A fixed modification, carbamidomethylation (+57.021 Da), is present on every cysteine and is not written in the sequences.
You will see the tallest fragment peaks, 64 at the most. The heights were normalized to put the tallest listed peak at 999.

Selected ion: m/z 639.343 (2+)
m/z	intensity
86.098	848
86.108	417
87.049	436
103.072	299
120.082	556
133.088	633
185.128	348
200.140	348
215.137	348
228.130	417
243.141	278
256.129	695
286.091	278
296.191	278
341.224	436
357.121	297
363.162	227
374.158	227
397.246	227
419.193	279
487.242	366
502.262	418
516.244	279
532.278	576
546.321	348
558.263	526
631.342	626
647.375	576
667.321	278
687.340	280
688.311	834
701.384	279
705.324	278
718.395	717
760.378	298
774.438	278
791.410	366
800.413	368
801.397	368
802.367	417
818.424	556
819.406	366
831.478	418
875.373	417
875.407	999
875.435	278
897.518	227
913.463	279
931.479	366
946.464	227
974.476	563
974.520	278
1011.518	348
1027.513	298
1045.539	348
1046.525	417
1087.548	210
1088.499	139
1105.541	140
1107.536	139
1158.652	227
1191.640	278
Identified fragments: 185.128 = b2 +IA | 487.242 = b5 +NGM | 558.263 = b6 +A | 818.424 = b8 +FL | 1045.539 = b10 +LN | 1158.652 = b11 +L | 215.137 = y2-H2O | 774.438 = y7-NH3 | 687.340 = b7-H2O | 688.311 = b7-NH3 | 800.413 = b8-H2O | 801.397 = b8-NH3 | 86.098 = L/I immonium | 120.082 = F immonium
Ranked matches:
  IANGMAFLLNLT, probability 99%
PTMs: none
Molecular formula: C58H96N14O16S
Calculated mass: 1276.6849 Da

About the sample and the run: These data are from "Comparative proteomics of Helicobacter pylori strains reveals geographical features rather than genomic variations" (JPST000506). The sample: organism: Helicobacter pylori. Enzyme used for proteolysis: trypsin.